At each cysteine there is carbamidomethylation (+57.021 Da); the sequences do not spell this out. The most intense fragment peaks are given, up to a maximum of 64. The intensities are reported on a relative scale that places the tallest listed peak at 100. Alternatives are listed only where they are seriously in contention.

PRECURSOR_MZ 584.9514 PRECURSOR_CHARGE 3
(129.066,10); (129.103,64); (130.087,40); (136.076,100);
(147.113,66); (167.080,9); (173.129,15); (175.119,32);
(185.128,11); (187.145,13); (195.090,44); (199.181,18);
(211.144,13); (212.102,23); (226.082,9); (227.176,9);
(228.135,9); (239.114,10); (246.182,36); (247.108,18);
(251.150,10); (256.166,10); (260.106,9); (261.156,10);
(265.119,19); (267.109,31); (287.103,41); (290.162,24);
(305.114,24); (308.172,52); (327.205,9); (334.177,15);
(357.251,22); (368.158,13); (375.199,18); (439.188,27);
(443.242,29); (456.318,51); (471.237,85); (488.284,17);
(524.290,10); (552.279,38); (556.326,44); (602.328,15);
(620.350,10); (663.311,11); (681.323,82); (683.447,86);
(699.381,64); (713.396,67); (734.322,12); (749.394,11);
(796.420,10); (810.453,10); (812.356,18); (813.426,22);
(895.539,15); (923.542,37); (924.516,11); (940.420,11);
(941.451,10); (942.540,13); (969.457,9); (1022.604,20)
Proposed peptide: HETALEMQNPNLNNK
Certainty: 99%
Other possibilities: none in contention
Mods: none | Formula: C72H117N23O26S | Mass error: +3.6 ppm | Matched intensity: 31% | Species: Homo sapiens
Assigned peaks: 129.103 (y1-H2O), 130.087 (y1-NH3), 147.113 (y1), 239.114 (a2), 261.156 (y2), 267.109 (b2), 368.158 (b3), 375.199 (y3), 488.284 (y4), 552.279 (b5), 602.328 (y5), 663.311 (b6-H2O), 681.323 (b6), 699.381 (y6), 812.356 (b7), 813.426 (y7), 940.420 (b8)

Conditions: The analysed material came from Homo sapiens. Experimental condition: material: cell line; strain: HEYA8. Enzyme used for proteolysis: trypsin. The peptide ions were fragmented by HCD.